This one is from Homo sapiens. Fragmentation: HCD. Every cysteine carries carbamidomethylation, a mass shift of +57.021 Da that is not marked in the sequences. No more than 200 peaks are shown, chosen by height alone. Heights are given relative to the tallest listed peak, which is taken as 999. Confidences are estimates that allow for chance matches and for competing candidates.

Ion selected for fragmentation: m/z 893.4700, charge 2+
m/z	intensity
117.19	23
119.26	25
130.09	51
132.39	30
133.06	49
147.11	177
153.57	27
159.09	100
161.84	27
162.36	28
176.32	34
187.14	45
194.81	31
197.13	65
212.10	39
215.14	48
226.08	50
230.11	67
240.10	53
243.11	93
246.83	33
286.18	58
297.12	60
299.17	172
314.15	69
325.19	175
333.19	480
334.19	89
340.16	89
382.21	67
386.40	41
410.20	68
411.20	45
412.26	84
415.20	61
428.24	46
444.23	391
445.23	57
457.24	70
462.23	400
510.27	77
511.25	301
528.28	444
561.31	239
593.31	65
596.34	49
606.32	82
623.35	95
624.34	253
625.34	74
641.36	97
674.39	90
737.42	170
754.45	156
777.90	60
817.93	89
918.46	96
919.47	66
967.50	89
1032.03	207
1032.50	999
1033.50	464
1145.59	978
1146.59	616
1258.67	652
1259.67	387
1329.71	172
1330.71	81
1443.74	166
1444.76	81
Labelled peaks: 147.11 is y_1 +K, 333.19 is y_2 +W, 462.23 is y_3 +E, 561.31 is y_4 +V, 674.39 is y_5 +L, 918.46 is y_7 +DE, 1032.50 is y_8 +N, 1145.59 is y_9 +I, 1258.67 is y_10 +L, 1329.71 is y_11 +A, 1443.74 is y_12 +N, 215.14 is b_2 +LT, 457.24 is b_4 +QN, 528.28 is b_5 +A, 641.36 is b_6 +L, 754.45 is b_7 +I, 130.09 is y_1-NH3, 444.23 is y_3-H2O, 777.90 is y_13-NH3++, 197.13 is b_2-H2O, 325.19 is b_3-H2O, 510.27 is b_5-H2O, 511.25 is b_5-NH3, 623.35 is b_6-H2O, 624.34 is b_6-NH3, 737.42 is b_7-NH3, 187.14 is a_2, 212.10 is TQ-H2O internal, 230.11 is TQ internal, 243.11 is QN internal, 299.17 is NAL internal, 314.15 is QNA internal, 412.26 is NALI internal, 415.20 is VEW internal, 159.09 is imm. W, 334.19 is y_2 M+1, 445.23 is y_3-H2O M+1, 625.34 is b_6-NH3 M+1, 1033.50 is y_8 M+1, 1146.59 is y_9 M+1, 1259.67 is y_10 M+1, 1330.71 is y_11 M+1
First choice: LTQNALINDELVEWK
Estimated probability: 99%
Modified residues: none
Theoretical neutral mass: 1784.9309 Da
Error: -3.0 ppm
Explained intensity: 85%
Cleavages seen: 12 of 14
Protein: Signal transducer and activator of transcription 1-alpha/beta (STAT1, P42224)
Location: 226-240
Organism: Homo sapiens
Residues whose order the peaks leave open: L1-T2, D9-E10